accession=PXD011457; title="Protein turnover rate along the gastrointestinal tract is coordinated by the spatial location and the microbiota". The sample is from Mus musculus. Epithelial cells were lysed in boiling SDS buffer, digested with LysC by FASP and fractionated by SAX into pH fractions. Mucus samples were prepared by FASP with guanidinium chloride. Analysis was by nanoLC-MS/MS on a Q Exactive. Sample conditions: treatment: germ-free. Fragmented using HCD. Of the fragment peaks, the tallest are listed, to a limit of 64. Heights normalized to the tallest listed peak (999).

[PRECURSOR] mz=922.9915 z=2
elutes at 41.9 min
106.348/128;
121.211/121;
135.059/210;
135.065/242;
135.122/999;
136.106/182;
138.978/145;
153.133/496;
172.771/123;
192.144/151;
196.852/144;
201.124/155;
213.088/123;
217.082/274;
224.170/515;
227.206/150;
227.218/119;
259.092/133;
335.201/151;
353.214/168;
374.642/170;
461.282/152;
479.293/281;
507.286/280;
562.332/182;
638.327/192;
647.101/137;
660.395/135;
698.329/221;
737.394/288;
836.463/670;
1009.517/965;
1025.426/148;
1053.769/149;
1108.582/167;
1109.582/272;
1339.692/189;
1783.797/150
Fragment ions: y1 (153.133); y2 (224.170); y3 (353.214); y6 (698.329); y9 (1009.517); y10 (1108.582); b2 (192.144); b5 (507.286); b6 (638.327); b7 (737.394); b8 (836.463); y1-H2O (135.122); y1-NH3 (136.106); y3-H2O (335.201); a5 (479.293); internal-LS (201.124); internal-ES (217.082); internal-EE (259.092)
Match: K(+6.02)GESVMVVPTLSEEEAK(+6.02)
Assignment confidence: 0.99
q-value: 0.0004; From protein: Peroxiredoxin-6 (Prdx6, O08709); Species: Mus musculus; Order not fixed by the main ion series: K1-G2, E3-V5, P9-L11, S12-E14